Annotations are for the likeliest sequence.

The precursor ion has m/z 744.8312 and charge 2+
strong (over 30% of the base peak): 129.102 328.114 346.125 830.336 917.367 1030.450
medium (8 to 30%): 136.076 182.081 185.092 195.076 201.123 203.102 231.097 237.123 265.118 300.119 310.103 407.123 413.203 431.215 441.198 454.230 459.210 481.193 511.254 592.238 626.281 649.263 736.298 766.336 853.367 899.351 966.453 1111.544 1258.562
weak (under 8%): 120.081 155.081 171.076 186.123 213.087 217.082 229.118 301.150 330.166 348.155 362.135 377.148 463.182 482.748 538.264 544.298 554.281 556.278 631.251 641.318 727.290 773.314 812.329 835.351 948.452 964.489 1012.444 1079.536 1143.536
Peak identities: {"y9": 917.367, "b3": 346.125, "y8": 830.336, "y10": 1030.450, "b3-H2O": 328.114, "y9-CH4SO": 853.367, "b4-H2O": 441.198, "imm(Y)": 136.076, "b4": 459.210, "y5": 511.254, "y1": 182.081, "y10-CH4SO": 966.453, "y6": 626.281, "a4": 431.215, "y9-H2O": 899.351, "y12": 1258.562, "y8-CH4SO": 766.336, "LS internal": 201.123, "y4": 454.230, "a2": 203.102, "SGM(ox)D internal": 407.123, "b2": 231.097, "b5-H2O": 554.281, "y11": 1143.536, "TD internal": 217.082, "DL internal": 229.118, "GK internal": 186.123, "y10-H2O": 1012.444, "TDL internal": 330.166, "DGK internal": 301.150, "b6-H2O": 641.318, "y7": 773.314, "b2-H2O": 213.087, "y11-CH4SO": 1079.536, "y8-H2O": 812.329}
Candidates:
#1 ETDLLSGM(ox)DGKGSY, 99%
Theoretical neutral mass: 1487.6450 Da
Precursor mass error: +1.9 ppm
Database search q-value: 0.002
Protein match: Phospholipid-transporting ATPase ABCA1 (ABCA1, O95477)
Protein's organism: Homo sapiens
Measured neutral mass: 1487.648 Da

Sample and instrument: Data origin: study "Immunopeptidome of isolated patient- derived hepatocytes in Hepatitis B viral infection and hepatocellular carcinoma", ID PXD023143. Sample from Homo sapiens. Recorded for this sample: extract: HLA-I bound peptides (immunoprecipitation). Protease treatment was omitted before the peptides were measured. Acquisition details: instrument Orbitrap Fusion Lumos, fragmentation HCD.